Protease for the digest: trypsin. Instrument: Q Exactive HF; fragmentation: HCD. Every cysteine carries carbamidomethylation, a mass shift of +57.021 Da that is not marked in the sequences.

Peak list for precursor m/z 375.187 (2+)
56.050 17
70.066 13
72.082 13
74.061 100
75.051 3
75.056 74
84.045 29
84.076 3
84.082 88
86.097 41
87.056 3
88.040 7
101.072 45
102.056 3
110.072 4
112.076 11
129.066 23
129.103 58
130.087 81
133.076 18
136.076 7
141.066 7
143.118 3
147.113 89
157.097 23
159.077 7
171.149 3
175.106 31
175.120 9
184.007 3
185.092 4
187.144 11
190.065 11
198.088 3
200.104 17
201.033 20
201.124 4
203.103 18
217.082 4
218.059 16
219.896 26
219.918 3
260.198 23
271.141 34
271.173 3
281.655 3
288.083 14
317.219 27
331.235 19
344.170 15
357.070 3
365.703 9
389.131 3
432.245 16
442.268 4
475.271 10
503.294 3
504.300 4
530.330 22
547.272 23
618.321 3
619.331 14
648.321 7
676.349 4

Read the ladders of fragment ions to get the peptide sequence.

The neutral mass of the precursor (m/z 375.187, 2+) is 748.359 Da.

y series | from C-terminus | start H2O + H+ (19.018):
y1 147.113: +128.095 = K
y2 260.198: +113.085 = L/I
y3 317.219: +57.021 = G
y4 432.245: +115.026 = D
y5 547.272: +115.027 = D
y6 648.321: +101.049 = T
End of the y ladder to MH+: 101.05 = T

The match is the peptide TTDDGLK. Its calculated mass is 748.360 Da. The ladders do not distinguish L from I.

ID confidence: 99%
Identified fragments: a1 (74.06); Imm-K-NH3 (84.08); Imm-L/I (86.10); Imm-D (88.04); y1-H2O (129.10); y1-NH3 (130.09); y1 (147.11); a2 (175.11); b2-H2O (185.09); b2 (203.10); y2 (260.20); internal DDG (288.08); y3 (317.22); internal TDDG (389.13); y4 (432.25); y5 (547.27); y6 (648.32)